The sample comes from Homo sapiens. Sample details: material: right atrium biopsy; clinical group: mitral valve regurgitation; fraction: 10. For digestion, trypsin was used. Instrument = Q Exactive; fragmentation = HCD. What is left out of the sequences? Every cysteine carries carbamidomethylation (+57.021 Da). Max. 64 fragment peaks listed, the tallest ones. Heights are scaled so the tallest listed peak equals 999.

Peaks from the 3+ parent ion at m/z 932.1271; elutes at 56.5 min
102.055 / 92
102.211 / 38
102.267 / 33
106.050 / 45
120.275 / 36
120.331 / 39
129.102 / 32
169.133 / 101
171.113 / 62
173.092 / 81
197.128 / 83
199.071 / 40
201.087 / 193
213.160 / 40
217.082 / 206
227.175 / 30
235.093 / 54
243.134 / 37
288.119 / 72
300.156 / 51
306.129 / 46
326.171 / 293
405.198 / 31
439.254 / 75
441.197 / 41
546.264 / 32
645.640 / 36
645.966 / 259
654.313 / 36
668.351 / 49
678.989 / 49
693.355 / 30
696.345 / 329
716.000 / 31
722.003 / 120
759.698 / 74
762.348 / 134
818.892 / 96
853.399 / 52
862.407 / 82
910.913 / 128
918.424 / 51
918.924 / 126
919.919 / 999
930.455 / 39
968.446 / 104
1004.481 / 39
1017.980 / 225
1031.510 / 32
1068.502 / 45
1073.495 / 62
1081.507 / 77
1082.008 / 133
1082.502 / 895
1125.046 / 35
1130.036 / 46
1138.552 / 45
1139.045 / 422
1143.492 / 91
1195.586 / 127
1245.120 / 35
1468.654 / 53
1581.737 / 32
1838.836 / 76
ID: YRSW(kyn)VPHTFESELSDPVELLVAES - very likely, 85%
PTMs: oxidation to kynurenine on W4
Calculated monoisotopic mass: 2793.3497 Da
Precursor mass error: +3.5 ppm
Share of listed intensity explained: 78%
Backbone bonds with an ion: 16 of 23
Protein's organism: Homo sapiens
Annotated peaks: 102.06 (imm E); 106.05 (y1); 169.13 (int. VP-28); 171.11 (int. VA); 173.09 (int. AE-28); 197.13 (int. VP); 201.09 (int. AE); 213.16 (int. LV); 217.08 (y2-18); 227.18 (int. LL); 235.09 (y2); 243.13 (int. EL); 288.12 (y3-18); 300.16 (int. VAE); 306.13 (y3); 326.17 (int. PVE); 405.20 (y4); 439.25 (int. PVEL); 441.20 (int. DPVE); 654.31 (b10^2); 668.35 (a5); 696.35 (b5); 762.35 (b12^2); 818.89 (b13^2); 853.40 (b14-18^2); 862.41 (b14^2); 910.91 (b15-18^2); 919.92 (b15^2); 930.46 (b7); 968.45 (b16^2); 1017.98 (b17^2); 1031.51 (b8); 1073.50 (b18-18^2); 1082.50 (b18^2); 1130.04 (b19-18^2); 1139.05 (b19^2); 1195.59 (b20^2); 1245.12 (b21^2); 1838.84 (b15)